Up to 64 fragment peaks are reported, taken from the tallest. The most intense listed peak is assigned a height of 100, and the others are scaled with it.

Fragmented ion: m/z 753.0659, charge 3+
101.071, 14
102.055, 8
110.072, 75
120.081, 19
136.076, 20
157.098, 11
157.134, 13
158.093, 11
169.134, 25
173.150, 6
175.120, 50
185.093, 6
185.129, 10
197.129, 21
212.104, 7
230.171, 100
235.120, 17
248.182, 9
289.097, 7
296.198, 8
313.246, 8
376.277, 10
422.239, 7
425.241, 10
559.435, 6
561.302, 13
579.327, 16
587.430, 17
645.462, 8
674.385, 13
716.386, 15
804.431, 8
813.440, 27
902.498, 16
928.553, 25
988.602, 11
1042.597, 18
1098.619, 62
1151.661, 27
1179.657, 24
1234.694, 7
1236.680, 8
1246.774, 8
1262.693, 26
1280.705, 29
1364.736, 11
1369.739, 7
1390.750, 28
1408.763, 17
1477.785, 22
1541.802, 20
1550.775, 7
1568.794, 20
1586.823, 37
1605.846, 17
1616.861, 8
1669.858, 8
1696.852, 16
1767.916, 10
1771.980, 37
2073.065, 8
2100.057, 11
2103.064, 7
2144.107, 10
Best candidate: LAADDFRVK(+229.16)YETELAMR (0.50)
Neutral mass: 2256.176 Da
Matched peaks:
102.06: imm. E
120.08: imm. F
136.08: imm. Y
157.13: a2
158.09: y1-NH3
175.12: y1
185.13: b2
230.17: tag ion
1369.74: y9
1767.92: b13
1771.98: y12
2073.07: y15
2144.11: y16

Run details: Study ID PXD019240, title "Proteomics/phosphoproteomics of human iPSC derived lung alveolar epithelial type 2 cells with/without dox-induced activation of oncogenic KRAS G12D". Sampled organism(s): Homo sapiens. Conditions of this sample: strain: iPSC line with NKX2-1 GFP and SFTPC tdTomato reporters; material: iPSC-derived alveolar epithelial type 2 cells; genotype: doxycycline-inducible KRAS G12D in AAVS1; extract: whole proteome; tmt mix: doxycycline vs vehicle. Peptides were generated by digestion with trypsin. The instrument was Q Exactive HF-X. Fragment peaks have been charge-reduced to 1+ wherever their charge could be determined.